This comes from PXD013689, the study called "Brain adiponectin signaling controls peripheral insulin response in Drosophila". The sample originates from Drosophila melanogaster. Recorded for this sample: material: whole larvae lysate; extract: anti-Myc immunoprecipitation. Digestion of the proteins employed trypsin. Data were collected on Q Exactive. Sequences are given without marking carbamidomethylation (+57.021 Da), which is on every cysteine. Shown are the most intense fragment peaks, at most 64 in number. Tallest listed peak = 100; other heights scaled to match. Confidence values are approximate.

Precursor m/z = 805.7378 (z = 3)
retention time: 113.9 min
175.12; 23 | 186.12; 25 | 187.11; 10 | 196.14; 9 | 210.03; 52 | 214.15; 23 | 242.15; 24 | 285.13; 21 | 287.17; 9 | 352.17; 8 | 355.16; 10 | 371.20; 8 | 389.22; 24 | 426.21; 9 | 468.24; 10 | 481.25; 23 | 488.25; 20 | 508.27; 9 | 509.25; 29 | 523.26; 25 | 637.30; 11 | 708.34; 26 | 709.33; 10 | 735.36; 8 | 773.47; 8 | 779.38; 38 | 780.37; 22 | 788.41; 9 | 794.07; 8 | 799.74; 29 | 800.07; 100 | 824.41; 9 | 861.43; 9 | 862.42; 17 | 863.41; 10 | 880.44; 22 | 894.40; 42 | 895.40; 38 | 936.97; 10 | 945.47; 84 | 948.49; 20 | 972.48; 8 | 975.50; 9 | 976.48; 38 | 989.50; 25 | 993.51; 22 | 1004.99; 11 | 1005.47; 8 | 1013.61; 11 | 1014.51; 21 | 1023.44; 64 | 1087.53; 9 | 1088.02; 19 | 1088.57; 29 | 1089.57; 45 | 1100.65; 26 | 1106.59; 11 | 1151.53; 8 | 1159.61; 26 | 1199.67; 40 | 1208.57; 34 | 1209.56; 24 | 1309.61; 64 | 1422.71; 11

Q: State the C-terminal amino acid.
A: R, that is, arginine.

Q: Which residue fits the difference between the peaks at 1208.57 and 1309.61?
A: Measured gap 101.04 versus residue mass 101.05: a match to threonine (T).

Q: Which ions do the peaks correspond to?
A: y1 +R 175.12 | y4 +NYA 523.26 | y5 +N 637.30 | y6 +A 708.34 | y7 +A 779.38 | y8 +D 894.40 | y9 +E 1023.44 | y10 +K 1151.53 | y11 +G 1208.57 | y12 +T 1309.61 | y13 +I 1422.71 | y17²⁺ 945.47 | y19²⁺ +FH 1087.53 | b2 +QL 242.15 | b3 +F 389.22 | b7 880.44 | b8 +L 993.51 | b9 +I 1106.59 | y17-NH3²⁺ 936.97 | y18-H2O²⁺ 1004.99 | y18-NH3²⁺ 1005.47 | b3-H2O 371.20 | b4-H2O 508.27 | b4-NH3 509.25 | b7-H2O 862.42 | b7-NH3 863.41 | b8-H2O 975.50 | b8-NH3 976.48 | b8-H2O²⁺ 488.25 | b9-H2O 1088.57 | b9-NH3 1089.57 | a2 214.15 | prec-H2O³⁺ 799.74 | prec-NH3³⁺ 800.07 | internal GK 186.12 | internal FH 285.13 | internal TGK 287.17 | internal PEQ 355.16 | internal PEQL 468.24 | y19²⁺ 13C 1088.02

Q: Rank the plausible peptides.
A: {"QLFHPEQLITGKEDAANNYAR": "99%"}

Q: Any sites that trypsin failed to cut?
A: 1 (after K12).